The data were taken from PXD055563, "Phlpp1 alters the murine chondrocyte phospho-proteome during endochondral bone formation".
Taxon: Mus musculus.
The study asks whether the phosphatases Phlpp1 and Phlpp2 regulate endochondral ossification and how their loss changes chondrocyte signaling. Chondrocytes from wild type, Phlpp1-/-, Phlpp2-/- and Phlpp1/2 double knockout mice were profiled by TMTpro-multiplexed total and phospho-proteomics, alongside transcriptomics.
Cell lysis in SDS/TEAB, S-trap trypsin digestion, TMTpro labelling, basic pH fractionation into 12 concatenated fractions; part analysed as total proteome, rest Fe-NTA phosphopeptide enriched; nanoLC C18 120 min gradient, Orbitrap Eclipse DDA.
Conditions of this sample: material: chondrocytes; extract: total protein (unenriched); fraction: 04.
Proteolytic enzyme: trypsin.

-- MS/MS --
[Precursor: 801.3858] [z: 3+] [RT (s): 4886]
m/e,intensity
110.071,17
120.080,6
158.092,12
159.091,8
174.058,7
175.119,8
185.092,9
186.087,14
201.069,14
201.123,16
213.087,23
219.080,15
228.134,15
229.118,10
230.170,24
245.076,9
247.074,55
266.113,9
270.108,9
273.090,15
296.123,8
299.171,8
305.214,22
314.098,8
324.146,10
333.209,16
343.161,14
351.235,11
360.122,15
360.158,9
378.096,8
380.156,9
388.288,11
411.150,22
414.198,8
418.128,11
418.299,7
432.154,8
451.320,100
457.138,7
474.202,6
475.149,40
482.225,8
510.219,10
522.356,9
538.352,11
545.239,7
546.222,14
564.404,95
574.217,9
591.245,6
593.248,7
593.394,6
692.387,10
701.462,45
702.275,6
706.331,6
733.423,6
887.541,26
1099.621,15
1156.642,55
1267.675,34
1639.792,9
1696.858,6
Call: MDINAPDM[+15.9949]DVQGPDWHLK[+304.2071]
Reliability: 0.70
Close rivals: MDINAP[+15.9949]DMDVQGPDWHLK[+304.2071], probability 0.25
Source protein: AHNAK nucleoprotein (Ahnak, E9Q616)
Fragment ions (top candidate):
110.071,Imm-H
158.092,internal NA-28
159.091,Imm-W
185.092,internal PD-28
186.087,internal NA
201.123,internal DI-28
213.087,internal PD
219.080,a2
228.134,internal IN
229.118,internal DI
247.074,b2
270.108,internal GPD
299.171,internal INA
305.214,whole tag
324.146,internal WH
343.161,internal DIN
351.235,y3^2
360.122,internal PDM[+15.9949]
360.158,b3
378.096,internal DM[+15.9949]D
414.198,internal DINA
451.320,y1
474.202,b4
475.149,internal PDM[+15.9949]D
545.239,b5
564.404,y2
574.217,internal PDM[+15.9949]DV
692.387,y9^2
701.462,y3
702.275,internal PDM[+15.9949]DVQ
887.541,y4
1099.621,y6
1156.642,y7
1267.675,y8-17
1696.858,y12-64